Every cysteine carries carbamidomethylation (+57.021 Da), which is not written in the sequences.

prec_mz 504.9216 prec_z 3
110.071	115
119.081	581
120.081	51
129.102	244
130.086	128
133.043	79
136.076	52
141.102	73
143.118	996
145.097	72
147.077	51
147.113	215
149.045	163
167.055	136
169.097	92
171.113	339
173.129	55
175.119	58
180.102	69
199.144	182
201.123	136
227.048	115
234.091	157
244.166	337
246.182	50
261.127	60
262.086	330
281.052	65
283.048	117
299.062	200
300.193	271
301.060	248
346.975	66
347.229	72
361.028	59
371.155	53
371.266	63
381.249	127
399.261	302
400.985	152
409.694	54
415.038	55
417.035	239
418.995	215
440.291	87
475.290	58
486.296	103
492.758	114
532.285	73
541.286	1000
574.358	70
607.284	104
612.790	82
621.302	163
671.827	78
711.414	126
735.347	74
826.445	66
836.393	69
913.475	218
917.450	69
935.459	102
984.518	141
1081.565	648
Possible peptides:
- AVTCPASDHVQTVK (very high, 99%)
Modifications: only the fixed ones
Precursor error: +1.8 ppm
Share of listed intensity explained: 60%
Bond coverage: 12 of 13
Neutral mass: 1511.743 Da
Peptide ends: one end was not made by the enzyme
Residues the ladder does not order: A1-V2
Annotated peaks: 147.113 = y1, 246.182 = y2, 347.229 = y3, 475.290 = y4, 574.358 = y5, 711.414 = y6, 826.445 = y7, 913.475 = y8, 984.518 = y9, 492.758 = y9++, 1081.565 = y10, 541.286 = y10++, 621.302 = y11++, 671.827 = y12++, 171.113 = b2, 129.102 = y1-H2O, 130.086 = y1-NH3, 532.285 = y10-H2O++, 612.790 = y11-NH3++, 143.118 = a2, 244.166 = a3, 141.102 = int(PA-CO), 169.097 = int(PA), 173.129 = int(VT-CO), 201.123 = int(VT), 234.091 = int(TC-CO), 262.086 = int(TC), 371.155 = int(PASD), 607.284 = int(PASDHV), 110.071 = imm. H, 133.043 = imm. C(cam)

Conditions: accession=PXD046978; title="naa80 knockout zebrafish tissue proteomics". The sample comes from Danio rerio. Experimental condition: material: gut; genotype: wild type. Peptides were produced with trypsin as the protease. Instrument = Orbitrap Exploris 480; fragmentation = HCD.